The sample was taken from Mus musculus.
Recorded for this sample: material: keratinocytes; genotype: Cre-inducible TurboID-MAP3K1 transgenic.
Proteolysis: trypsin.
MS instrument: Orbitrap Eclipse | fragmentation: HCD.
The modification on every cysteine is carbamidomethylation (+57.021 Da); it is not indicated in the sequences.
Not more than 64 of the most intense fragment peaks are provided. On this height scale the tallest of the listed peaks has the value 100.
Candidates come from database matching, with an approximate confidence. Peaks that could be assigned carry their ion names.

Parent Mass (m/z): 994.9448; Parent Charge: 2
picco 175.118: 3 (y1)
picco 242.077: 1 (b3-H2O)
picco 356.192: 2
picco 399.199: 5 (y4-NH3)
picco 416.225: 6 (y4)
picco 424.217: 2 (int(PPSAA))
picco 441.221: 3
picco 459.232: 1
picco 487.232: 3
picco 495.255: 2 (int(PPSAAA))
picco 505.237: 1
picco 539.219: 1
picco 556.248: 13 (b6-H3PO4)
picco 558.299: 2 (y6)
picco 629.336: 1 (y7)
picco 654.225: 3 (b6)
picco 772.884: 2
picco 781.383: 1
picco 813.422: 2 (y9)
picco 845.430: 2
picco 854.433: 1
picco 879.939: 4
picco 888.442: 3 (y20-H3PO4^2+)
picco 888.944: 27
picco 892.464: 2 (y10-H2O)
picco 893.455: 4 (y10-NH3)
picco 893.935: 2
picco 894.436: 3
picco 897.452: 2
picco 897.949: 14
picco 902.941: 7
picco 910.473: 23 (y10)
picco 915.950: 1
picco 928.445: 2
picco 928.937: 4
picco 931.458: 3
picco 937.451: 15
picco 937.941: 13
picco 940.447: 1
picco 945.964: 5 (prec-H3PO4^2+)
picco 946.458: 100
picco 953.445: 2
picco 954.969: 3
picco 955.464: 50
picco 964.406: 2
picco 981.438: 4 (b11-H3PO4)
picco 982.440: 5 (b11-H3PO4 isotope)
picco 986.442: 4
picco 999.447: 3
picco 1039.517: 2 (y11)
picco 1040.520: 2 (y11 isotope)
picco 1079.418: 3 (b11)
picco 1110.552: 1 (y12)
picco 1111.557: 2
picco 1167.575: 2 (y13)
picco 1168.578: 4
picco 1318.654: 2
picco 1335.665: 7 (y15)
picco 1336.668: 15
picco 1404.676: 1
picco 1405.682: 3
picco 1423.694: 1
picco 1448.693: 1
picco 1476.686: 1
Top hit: DSGARS[+79.9663]PAGAEPPSAAAPSGR (fairly high, 95%)
Chemical formula: C77H126N27O33P; Calculated monoisotopic mass: 1987.8749 Da; Error: +0.1 ppm; Matched intensity: 25%; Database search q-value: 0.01; Taxon: Mus musculus; Neutral mass: 1987.875 Da; Order taken from the database: D1-S6, P7-A8, P13-S14, P18-G20